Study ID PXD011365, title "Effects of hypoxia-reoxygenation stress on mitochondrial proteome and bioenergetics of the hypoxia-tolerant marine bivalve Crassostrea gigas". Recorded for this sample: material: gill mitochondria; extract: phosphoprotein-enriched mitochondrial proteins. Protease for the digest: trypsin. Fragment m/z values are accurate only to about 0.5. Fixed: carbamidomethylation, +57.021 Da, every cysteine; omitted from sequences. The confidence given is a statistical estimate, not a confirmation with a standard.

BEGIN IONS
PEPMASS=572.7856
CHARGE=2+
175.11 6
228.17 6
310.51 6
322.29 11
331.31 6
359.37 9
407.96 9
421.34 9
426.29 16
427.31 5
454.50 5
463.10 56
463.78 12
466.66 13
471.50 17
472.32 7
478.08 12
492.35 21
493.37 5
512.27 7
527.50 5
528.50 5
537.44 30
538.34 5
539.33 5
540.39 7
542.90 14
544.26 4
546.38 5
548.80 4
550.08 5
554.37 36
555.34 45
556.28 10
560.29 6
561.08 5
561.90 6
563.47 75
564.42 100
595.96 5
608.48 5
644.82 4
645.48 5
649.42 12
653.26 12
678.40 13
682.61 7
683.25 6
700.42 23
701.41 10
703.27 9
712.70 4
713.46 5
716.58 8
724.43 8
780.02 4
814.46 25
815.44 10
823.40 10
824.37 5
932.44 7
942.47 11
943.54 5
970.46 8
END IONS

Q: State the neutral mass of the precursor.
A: 1143.557 Da, which is the difference m/z − 1.00728 multiplied by 2.

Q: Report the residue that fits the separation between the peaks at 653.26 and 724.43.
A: A residue mass of 71.04, that of alanine (A), matches the observed gap of 71.17.

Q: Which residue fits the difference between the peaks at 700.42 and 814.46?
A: Observed difference: 114.04. Matching residue: asparagine (N). Residue mass: 114.04.

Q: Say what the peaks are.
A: 322.29 -> y(2), 421.34 -> y(3), 492.35 -> y(4), 563.47 -> y(5), 700.42 -> y(6), 814.46 -> y(7), 407.96 -> y(7)^2, 942.47 -> y(8), 537.44 -> y(9)^2, 331.31 -> b(3), 653.26 -> b(6), 724.43 -> b(7), 823.40 -> b(8), 970.46 -> b(9), 546.38 -> y(5)-17, 493.37 -> y(4) isotope, 701.41 -> y(6) isotope, 815.44 -> y(7) isotope, 824.37 -> b(8) isotope, 943.54 -> y(8) isotope

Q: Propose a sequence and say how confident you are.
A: AMQNHAAVFR
Probability: 99%
Also possible: nothing close

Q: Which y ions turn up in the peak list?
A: y2, y3, y4, y5, y6, y7, y8 and y9.

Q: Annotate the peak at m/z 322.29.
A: m/z 322.29 represents y(2), namely the last 2 residues (FR), charge 1+.